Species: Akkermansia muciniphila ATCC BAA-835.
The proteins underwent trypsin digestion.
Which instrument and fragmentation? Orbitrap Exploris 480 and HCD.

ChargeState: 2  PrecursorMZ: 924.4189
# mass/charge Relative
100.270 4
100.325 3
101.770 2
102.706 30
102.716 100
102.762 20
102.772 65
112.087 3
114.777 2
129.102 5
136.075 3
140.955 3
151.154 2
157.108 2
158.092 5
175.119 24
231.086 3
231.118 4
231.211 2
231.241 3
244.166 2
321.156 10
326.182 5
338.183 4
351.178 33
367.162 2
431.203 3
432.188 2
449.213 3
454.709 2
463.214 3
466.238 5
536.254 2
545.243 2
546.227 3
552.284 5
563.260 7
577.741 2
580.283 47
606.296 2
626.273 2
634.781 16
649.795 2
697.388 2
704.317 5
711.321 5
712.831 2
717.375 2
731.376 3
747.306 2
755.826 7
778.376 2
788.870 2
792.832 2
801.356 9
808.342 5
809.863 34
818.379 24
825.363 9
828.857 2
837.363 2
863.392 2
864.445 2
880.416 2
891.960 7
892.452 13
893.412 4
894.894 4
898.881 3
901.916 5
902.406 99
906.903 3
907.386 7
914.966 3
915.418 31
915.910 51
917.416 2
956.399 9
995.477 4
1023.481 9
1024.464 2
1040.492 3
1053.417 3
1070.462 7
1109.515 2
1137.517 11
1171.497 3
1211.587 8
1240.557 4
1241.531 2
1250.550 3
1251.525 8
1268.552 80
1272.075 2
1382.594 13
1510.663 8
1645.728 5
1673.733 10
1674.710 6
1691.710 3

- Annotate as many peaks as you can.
  b(12): 1268.55
parent-NH3++: 915.91
b(6): 580.28
y(14)-NH3++: 809.86
parent-H2O++: 915.42
y(1): 175.12
y(14)++: 818.38
b(12)++: 634.78
b(13): 1382.59
b(11): 1137.52
b(15): 1673.73
y(2)-NH3: 321.16
b(10): 1023.48
y(7): 956.40
y(6): 825.36
b(14): 1510.66
b(12)-NH3: 1251.53
b(14)++: 755.83
b(6)-NH3: 563.26
y(8): 1070.46
y(6)-NH3: 808.34
y(5): 711.32
y(1)-NH3: 158.09
a(15): 1645.73
y(11)-NH3++: 704.32
y(3): 466.24
y(2): 338.18
a(12): 1240.56
a(10): 995.48
y(9): 1171.50
y(3)-NH3: 449.21
imm Y: 136.08
imm R-NH3: 112.09
y(8)-NH3: 1053.42
b(12)-H2O: 1250.55
b(12)-NH3++: 626.27
y(11)++: 712.83
b(15)++: 837.36
b(8): 778.38
b(4): 367.16
y(1)-H2O: 157.11
b(14)-NH3++: 747.31
y(9)-NH3++: 577.74
a(11): 1109.52
b(15)-NH3++: 828.86

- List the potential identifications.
  - [-17.0265]-QTPGGRPTNMNMNQYR - confident